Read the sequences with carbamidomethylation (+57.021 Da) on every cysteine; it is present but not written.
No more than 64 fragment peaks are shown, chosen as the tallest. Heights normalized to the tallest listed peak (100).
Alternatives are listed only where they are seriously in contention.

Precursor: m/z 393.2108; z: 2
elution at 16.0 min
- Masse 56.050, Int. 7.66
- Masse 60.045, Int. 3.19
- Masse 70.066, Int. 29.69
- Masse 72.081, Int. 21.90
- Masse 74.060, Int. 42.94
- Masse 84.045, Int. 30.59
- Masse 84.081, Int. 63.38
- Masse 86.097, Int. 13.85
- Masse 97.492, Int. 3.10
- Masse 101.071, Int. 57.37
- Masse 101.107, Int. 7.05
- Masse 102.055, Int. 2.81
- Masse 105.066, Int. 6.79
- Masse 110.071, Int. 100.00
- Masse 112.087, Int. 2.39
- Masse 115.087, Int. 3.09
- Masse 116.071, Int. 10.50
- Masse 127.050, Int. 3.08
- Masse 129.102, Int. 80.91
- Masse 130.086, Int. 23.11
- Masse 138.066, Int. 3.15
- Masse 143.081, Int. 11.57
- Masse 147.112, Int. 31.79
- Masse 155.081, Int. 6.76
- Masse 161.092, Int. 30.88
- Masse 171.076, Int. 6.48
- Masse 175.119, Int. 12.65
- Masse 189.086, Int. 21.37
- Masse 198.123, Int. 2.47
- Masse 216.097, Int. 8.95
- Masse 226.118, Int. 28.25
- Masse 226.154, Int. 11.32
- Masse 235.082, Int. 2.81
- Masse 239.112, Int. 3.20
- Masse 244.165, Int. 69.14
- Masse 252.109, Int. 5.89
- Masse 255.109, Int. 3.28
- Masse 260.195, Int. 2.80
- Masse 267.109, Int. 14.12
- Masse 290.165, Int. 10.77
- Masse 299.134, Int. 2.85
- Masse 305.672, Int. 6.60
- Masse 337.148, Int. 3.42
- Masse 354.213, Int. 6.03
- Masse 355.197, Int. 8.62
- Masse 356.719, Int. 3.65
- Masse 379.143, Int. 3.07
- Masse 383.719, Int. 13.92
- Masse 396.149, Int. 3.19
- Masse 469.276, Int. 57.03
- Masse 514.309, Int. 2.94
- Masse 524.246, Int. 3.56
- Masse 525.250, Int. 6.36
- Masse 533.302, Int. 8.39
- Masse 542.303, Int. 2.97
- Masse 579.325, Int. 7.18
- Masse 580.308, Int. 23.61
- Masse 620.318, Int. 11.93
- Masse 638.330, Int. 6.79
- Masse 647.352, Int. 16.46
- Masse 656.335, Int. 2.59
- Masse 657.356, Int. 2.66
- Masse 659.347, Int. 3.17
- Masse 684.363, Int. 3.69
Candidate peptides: {"TSQPQPK": "99%"}
Mods: none; Elemental formula: C33H56N10O12; Monoisotopic mass: 784.4079 Da; Precursor error: -1.1 ppm; Intensity explained: 61%; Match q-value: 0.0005; Observed mass: 784.407 Da
Interpreted peaks:
y1-H2O+: 129.102
y2+: 244.165
imm(K-NH3): 84.081
imm(Q): 101.071
y4+: 469.276
a1+: 74.060
y1+: 147.112
a2+: 161.092
imm(Q-NH3): 84.045
imm(P): 70.066
y5-NH3+: 580.308
y1-NH3+: 130.086
b2+: 189.086
y2-H2O+: 226.154
y3-NH3+: 355.197
imm(K): 101.107
b2-H2O+: 171.076
y3-H2O+: 354.213
y6+: 684.363
b5-H2O+: 524.246
imm(S): 60.045
b3-H2O+: 299.134

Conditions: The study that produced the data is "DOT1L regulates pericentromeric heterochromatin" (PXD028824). Derived from Mus musculus. Recorded for this sample: material: embryonic stem cells. Digested with trypsin. Run on Q Exactive Plus.